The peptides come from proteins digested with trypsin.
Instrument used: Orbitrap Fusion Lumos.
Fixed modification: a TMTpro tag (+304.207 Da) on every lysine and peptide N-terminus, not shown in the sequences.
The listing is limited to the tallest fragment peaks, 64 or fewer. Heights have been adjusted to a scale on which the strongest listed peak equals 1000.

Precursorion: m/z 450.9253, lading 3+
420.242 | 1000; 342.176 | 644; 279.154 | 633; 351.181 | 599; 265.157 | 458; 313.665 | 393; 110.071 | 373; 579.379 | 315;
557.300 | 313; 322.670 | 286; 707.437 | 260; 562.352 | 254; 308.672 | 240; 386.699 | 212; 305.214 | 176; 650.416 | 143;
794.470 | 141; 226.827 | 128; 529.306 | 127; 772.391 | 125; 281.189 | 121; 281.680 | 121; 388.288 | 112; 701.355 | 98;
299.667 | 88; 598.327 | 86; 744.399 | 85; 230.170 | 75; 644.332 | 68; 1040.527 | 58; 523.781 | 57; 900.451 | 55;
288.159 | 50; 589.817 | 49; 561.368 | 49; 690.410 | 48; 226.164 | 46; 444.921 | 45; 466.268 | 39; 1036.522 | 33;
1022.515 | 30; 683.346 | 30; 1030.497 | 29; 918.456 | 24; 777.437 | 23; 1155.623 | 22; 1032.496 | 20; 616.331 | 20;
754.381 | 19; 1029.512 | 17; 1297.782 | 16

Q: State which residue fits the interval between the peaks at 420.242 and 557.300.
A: The separation is 137.058, consistent with histidine (H) at residue mass 137.059.

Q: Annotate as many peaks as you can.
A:
226.164: y_1^2 +K
579.379: y_2 +Q
650.416: y_3 +A
707.437: y_4 +G
794.470: y_5 +S
466.268: y_6^2 +H
420.242: b_1 +D
557.300: b_2 +H
279.154: b_2^2
644.332: b_3 +S
322.670: b_3^2
701.355: b_4 +G
351.181: b_4^2
772.391: b_5 +A
386.699: b_5^2
900.451: b_6 +Q
561.368: y_2-18
562.352: y_2-17
281.680: y_2-17^2
690.410: y_4-17
777.437: y_5-17
313.665: b_3-18^2
683.346: b_4-18
342.176: b_4-18^2
754.381: b_5-18
529.306: a_2
744.399: a_5
444.921: precursor-18^3
110.071: immonium H
305.214: intact tag

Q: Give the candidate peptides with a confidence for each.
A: DHSGAQK
ID confidence: very strong, 99%

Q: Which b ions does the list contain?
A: b1, b2, b3, b4, b5 and b6.

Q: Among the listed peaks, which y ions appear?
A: y1, y2, y3, y4, y5 and y6.